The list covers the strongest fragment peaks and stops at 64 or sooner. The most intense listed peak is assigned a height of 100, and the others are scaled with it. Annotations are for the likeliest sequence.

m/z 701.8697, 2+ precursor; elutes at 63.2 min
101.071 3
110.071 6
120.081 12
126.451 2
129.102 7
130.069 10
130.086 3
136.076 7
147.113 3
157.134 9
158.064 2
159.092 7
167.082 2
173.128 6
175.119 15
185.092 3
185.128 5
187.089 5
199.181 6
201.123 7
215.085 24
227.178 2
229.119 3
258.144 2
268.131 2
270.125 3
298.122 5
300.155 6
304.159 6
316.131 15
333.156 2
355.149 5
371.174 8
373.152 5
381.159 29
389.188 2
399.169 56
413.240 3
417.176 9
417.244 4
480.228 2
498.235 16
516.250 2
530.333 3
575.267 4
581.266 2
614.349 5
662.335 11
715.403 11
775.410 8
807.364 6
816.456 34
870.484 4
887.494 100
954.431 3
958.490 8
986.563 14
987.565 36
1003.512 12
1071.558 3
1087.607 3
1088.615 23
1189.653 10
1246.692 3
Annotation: a1 = 130.069, int(AL-CO) = 157.134, b1 = 158.064, int(TV-CO) = 173.128, y1 = 175.119, int(AL) = 185.128, a2 = 187.089, int(TV) = 201.123, b2 = 215.085, b3-H2O = 298.122, y2 = 304.159, b3 = 316.131, b4-H2O = 399.169, b4 = 417.176, y3 = 417.244, b5-H2O = 498.235, b5 = 516.250, y4 = 530.333, y12-H2O(2+) = 614.349, y6 = 715.403, y7 = 816.456, y8 = 887.494, y9 = 986.563, y10 = 1087.607
Sequences that fit:
  [Delta:H(2)C(2)]-MGTTVATNALLER - strong
Calculated monoisotopic mass: 1401.7286 Da
Mass error: -2.7 ppm
Intensity explained: 58%
Cleavages seen: 11 of 12
Protein match: 5-oxoprolinase (SMACR_03136, A0A8S8ZXX1)
Organism: Sordaria macrospora
Residues whose order the peaks leave open: N8-A9

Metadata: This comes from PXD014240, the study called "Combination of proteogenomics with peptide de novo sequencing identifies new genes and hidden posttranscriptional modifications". The material is from Sordaria macrospora. Sample details: strain: R19027 (wild type); genotype: wild type; genome: PRJNA391581; material: mycelium; time: 7 days; medium: BMM liquid medium; method: trypsin digestion, pH 8. Digestion protease: trypsin.